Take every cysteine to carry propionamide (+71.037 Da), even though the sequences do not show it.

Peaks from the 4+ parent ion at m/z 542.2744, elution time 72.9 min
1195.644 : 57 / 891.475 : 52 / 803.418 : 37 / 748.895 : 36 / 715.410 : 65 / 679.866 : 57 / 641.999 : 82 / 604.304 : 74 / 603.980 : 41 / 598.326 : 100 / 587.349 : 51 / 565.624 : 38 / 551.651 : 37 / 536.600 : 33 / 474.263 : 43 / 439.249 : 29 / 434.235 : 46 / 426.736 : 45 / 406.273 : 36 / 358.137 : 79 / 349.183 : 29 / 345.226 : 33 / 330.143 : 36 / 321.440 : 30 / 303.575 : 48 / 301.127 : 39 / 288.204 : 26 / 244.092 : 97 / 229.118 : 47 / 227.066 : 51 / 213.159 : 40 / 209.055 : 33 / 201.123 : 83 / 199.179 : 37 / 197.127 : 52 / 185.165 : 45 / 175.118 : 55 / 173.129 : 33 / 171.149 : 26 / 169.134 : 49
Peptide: DQIDAQHYPVFHQLEAVR, 99%
Modifications: none
Molecular formula: C97H144N28O29
Precursor mass error: +1.4 ppm
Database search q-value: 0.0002
Protein match: Phenylalanine--tRNA ligase, mitochondrial (FARS2, Q08D87)
Location: 176-193
Order taken from the database: D1-Q2, A5-H7, P9-F11, A16-V17
Peak labels: 598.326 (y10^2), 244.092 (b2), 715.410 (y6), 679.866 (y11^2), 1195.644 (y10), 175.118 (y1), 227.066 (b2-NH3), 587.349 (y5), 426.736 (y7^2), 474.263 (y4), 603.980 (y15^3), 565.624 (y14^3), 803.418 (y13-H2O^2), 345.226 (y3)

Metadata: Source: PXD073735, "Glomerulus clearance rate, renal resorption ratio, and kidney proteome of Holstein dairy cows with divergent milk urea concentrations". Organism: Bos taurus. Experimental condition: strain: German Holstein; material: kidney cortex and medulla; medium: total mixed ration, 15% crude protein. Cleavage enzyme: trypsin. Data acquired on Q Exactive HF.